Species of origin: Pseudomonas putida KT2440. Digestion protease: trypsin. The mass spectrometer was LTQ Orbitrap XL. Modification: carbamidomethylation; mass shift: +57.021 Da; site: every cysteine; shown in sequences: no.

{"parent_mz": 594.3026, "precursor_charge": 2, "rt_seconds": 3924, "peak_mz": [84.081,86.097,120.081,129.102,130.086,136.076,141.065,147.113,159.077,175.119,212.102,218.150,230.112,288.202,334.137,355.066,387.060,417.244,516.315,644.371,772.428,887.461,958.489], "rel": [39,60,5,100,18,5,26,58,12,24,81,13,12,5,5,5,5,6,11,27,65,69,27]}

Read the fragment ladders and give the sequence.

A precursor at m/z 594.3026 with charge 2+ means a neutral mass of 1186.591 Da.

The y ladder begins at 19.018 (water plus a proton) and is read from the C-terminus:
y1 175.119: +156.101 = R
y2 288.202: +113.083 = L/I
y3 417.244: +129.042 = E
y4 516.315: +99.071 = V
y5 644.371: +128.056 = Q
y ion 772.428: +128.057 = a gap, perhaps Q, or A + G
y ion 887.461: +115.033 = D
y ion 958.489: +71.028 = A
Interval from the last y ion to the full peptide (MH+): 229.11 = a gap, perhaps Q + T

With a proton (1.007) as the starting point, the b ladder from the N-terminus reads:
b2 159.077: +158.070 = a gap, perhaps A + S, or G + T
b3 230.112: +71.035 = A

Together the steps give <158.070>AAD<128.057>QVELR, with each open stretch written as its mass. I and L are not distinguished.

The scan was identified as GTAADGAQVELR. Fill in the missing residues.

158.070 = GT (calculated 158.069)
128.057 = GA (calculated 128.059)
The whole peptide comes to 1186.594 Da, against 1186.591 measured.

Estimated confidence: almost certain
Annotated peaks:
b3-H2O+ 212.102
y8+ 887.461
y7+ 772.428
imm. L/I 86.097
y5+ 644.371
y9+ 958.489
b2-H2O+ 141.065
y1+ 175.119
b2+ 159.077
b3+ 230.112
y4+ 516.315
y3+ 417.244
y2+ 288.202